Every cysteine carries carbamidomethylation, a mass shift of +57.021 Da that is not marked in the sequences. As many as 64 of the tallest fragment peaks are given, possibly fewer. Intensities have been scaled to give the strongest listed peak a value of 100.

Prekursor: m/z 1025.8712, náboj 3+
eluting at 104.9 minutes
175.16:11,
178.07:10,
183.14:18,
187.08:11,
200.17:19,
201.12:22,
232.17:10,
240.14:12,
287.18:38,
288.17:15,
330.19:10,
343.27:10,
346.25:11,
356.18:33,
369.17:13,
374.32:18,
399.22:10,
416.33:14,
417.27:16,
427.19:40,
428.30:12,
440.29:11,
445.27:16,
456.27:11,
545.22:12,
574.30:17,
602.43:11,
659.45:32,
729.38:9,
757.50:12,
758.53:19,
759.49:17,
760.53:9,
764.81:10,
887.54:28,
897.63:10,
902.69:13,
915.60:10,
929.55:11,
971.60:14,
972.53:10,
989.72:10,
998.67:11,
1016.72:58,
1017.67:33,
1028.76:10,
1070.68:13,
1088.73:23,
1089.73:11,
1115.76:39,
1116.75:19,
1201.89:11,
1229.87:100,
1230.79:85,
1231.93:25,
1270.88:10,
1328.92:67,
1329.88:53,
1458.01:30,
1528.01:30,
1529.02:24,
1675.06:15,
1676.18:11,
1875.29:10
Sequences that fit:
1) (+42.01)-MLSAEEKASVLSLFAKVNVEEVGGEALGR, almost certain
Mods: acetylation on the N-terminus
Molecular formula: C134H223N35O45S
Mass error: -1.3 ppm
Share of listed intensity explained: 72%
Bonds covered: 22 of 28
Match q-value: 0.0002
Observed mass: 3074.592 Da
Ions assigned:
175.16:11 [y1+],
178.07:10 [?],
183.14:18 [?],
187.08:11 [?],
200.17:19 [?],
201.12:22 [?],
232.17:10 [y2+],
240.14:12 [?],
287.18:38 [b2+],
288.17:15 [?],
330.19:10 [?],
343.27:10 [?],
346.25:11 [a3+],
356.18:33 [b3-H2O+],
369.17:13 [?],
374.32:18 [b3+],
399.22:10 [?],
416.33:14 [y4+],
417.27:16 [?],
427.19:40 [?],
428.30:12 [?],
440.29:11 [?],
445.27:16 [b4+],
456.27:11 [?],
545.22:12 [b10++ or y5+],
574.30:17 [b5+],
602.43:11 [y6+],
659.45:32 [y7+],
729.38:9 [y14++],
757.50:12 [?],
758.53:19 [y8+],
759.49:17 [?],
760.53:9 [?],
764.81:10 [y15++],
887.54:28 [y9+],
897.63:10 [?],
902.69:13 [b8+],
915.60:10 [?],
929.55:11 [?],
971.60:14 [b9-H2O+],
972.53:10 [b9-H2O+ isotope],
989.72:10 [b9+],
998.67:11 [y10-H2O+],
1016.72:58 [y10+],
1017.67:33 [y10+ isotope],
1028.76:10 [?],
1070.68:13 [b10-H2O+],
1088.73:23 [b10+],
1089.73:11 [b10+ isotope],
1115.76:39 [y11+],
1116.75:19 [y11+ isotope],
1201.89:11 [b11+],
1229.87:100 [y12+],
1230.79:85 [y12+ isotope],
1231.93:25 [?],
1270.88:10 [b12-H2O+],
1328.92:67 [y13+],
1329.88:53 [y13+ isotope],
1458.01:30 [?],
1528.01:30 [y15+],
1529.02:24 [y15+ isotope],
1675.06:15 [y16+],
1676.18:11 [y16+ isotope],
1875.29:10 [y18+]

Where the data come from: Proteins were digested with trypsin. Frag. method: HCD. Low-resolution MS/MS; allow 0.5 m/z on fragment masses.